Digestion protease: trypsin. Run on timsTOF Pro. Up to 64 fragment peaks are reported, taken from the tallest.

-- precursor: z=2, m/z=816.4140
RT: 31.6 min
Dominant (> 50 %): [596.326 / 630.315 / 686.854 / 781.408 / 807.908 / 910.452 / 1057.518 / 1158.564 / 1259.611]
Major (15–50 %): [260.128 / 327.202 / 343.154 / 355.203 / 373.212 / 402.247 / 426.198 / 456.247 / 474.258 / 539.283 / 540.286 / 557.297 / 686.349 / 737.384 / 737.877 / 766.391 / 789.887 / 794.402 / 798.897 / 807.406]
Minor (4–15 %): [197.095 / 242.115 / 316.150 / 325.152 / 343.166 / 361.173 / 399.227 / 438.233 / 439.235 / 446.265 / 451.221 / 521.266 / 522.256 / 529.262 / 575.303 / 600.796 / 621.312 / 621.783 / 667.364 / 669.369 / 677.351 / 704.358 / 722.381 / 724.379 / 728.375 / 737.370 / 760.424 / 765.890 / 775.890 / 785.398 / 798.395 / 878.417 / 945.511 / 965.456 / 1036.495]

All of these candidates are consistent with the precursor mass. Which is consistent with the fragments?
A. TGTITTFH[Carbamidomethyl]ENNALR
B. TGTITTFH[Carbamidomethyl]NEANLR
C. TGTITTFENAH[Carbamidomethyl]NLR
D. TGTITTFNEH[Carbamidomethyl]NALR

Best fit: C

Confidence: 90%
Assigned peaks:
242.115,b3-H2O
260.128,b3
355.203,b4-H2O
373.212,b4
402.247,y3
446.265,a5
456.247,b5-H2O
474.258,b5
529.262,y8++
557.297,b6-H2O
575.303,b6
596.326,y4
621.312,y10-H2O++
630.315,y10++
667.364,y5
686.854,y11++
704.358,b7-H2O
722.381,b7
728.375,y12-H2O++
737.370,y12++
765.890,y13++
781.408,y6
807.406,prec-H2O++
807.908,prec-NH3++
910.452,y7
965.456,b9
1036.495,b10
1057.518,y8
1158.564,y9
1259.611,y10